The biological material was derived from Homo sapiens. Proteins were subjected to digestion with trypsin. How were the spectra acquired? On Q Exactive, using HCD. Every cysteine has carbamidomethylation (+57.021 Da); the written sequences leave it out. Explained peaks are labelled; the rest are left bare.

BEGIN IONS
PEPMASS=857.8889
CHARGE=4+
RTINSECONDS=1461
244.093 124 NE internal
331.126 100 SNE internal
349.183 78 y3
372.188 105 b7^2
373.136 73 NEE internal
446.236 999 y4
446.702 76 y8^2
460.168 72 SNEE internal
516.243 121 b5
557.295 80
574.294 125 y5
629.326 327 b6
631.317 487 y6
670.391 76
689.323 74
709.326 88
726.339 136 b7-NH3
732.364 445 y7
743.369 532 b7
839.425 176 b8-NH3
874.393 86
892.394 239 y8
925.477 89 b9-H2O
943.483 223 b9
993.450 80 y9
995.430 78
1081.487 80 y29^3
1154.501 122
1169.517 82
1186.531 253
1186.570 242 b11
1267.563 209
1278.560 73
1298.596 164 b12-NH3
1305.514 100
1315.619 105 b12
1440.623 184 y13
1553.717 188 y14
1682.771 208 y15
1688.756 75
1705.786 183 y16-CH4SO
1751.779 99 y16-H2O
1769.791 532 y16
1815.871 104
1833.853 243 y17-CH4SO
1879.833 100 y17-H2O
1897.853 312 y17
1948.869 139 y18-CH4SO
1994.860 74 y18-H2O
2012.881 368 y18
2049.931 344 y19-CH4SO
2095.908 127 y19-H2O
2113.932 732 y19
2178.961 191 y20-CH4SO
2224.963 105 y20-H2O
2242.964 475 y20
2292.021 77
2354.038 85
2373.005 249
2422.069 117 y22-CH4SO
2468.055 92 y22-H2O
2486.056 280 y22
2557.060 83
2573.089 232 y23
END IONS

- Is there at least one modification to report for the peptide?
  Yes, the peptide has oxidation on M20.

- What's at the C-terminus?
  Arginine (R).

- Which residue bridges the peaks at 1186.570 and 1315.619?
  With a residue mass of 129.043, glutamate (E) matches the gap of 129.049.

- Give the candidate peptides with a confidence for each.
  DASKNLNLSNEETDQSEIRM[+15.9949]SGTCTGQPSSR (0.99)

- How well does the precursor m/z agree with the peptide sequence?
  Expected m/z 857.8877; deviation +1.4 ppm.